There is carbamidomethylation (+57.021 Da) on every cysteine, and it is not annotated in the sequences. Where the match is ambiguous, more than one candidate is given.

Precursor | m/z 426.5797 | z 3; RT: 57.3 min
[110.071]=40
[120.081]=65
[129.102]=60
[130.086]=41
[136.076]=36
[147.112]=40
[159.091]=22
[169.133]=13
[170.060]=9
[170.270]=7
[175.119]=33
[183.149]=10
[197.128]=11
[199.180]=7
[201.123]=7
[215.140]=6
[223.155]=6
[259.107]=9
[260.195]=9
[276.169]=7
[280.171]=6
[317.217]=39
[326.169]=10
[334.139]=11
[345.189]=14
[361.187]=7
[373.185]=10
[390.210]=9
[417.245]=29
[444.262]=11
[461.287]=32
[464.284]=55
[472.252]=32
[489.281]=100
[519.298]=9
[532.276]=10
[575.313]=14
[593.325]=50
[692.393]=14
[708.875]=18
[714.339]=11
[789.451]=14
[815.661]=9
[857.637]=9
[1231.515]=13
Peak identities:
- imm F, 120.081
- y1-H2O, 129.102
- y1-NH3, 130.086
- y1, 147.112
- int(VP-CO), 169.133
- int(VP), 197.128
- y2, 260.195
- b2, 276.169
- y3, 317.217
- int(PVE), 326.169
- int(EFG), 334.139
- int(FNV), 361.187
- b3-NH3, 373.185
- b3, 390.210
- a4, 461.287
- y4, 464.284
- b4-NH3, 472.252
- b4, 489.281
- y10(2+), 575.313
- y5, 593.325
- y6, 692.393
- y7, 789.451
Match: KFNVPVEFGLK
Posterior probability: 0.99
Mods: none | Share of listed intensity explained: 66% | Cleavages seen: 10 of 10 | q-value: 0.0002 | Species: Apis mellifera | Observed mass: 1276.717 Da

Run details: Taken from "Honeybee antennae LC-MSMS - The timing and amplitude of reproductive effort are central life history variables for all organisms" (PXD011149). Source organism: Apis mellifera. The digest was prepared with trypsin. The instrument in this experiment was Q Exactive.